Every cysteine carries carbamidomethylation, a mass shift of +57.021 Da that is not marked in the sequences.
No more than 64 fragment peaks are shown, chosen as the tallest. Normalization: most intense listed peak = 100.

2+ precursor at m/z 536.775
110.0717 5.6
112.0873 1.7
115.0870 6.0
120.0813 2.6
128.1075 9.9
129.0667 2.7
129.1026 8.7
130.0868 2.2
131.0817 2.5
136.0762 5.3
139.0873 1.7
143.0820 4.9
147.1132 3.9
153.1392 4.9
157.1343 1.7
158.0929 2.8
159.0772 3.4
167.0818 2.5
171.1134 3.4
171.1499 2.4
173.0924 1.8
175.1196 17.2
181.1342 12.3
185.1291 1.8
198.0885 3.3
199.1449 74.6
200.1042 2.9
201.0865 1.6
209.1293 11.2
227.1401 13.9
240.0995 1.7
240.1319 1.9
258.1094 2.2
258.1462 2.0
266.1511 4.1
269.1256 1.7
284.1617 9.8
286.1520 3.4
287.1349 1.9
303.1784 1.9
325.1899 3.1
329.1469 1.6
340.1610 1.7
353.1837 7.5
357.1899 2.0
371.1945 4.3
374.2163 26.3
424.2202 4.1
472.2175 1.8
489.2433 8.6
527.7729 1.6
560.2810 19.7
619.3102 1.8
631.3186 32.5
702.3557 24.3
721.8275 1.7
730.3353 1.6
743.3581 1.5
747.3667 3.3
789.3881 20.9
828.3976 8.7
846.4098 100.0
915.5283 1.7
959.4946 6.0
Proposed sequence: [Acetyl]-ALGSAAADAQR
Conf.: 0.80
Observed mass: 1071.535 Da
What each peak is: [(846.4098, "y_9"), (199.1449, "a_2"), (631.3186, "y_6"), (374.2163, "y_3"), (702.3557, "y_7"), (789.3881, "y_8"), (560.2810, "y_5"), (175.1196, "y_1"), (227.1401, "b_2"), (209.1293, "b_2-H2O"), (284.1617, "b_3"), (828.3976, "y_9-H2O"), (489.2433, "y_4"), (353.1837, "b_4-H2O"), (959.4946, "y_10"), (115.0870, "internal AA-CO"), (143.0820, "internal AA"), (371.1945, "b_4"), (266.1511, "b_3-H2O"), (424.2202, "b_5-H2O"), (171.1134, "internal LG"), (159.0772, "internal SA"), (286.1520, "y_2-NH3"), (200.1042, "internal AQ"), (158.0929, "y_1-NH3"), (131.0817, "internal SA-CO"), (258.1094, "internal AAD"), (357.1899, "y_3-NH3"), (258.1462, "internal LGS"), (303.1784, "y_2"), (287.1349, "internal GSAA"), (472.2175, "y_4-NH3"), (112.0873, "R-NH3 immonium"), (329.1469, "internal AAAD"), (527.7729, "prec-H2O++")]

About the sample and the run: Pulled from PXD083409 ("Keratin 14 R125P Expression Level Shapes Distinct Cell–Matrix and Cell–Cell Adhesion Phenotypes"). The sample material stems from Homo sapiens. Conditions of this sample: material: integrin adhesion complexes from keratinocytes; time: 72 h culture; extract: DTBP-crosslinked integrin adhesion complex isolation, in-gel trypsin digestion. Proteolysis was carried out with trypsin. The instrument used was Q Exactive HF.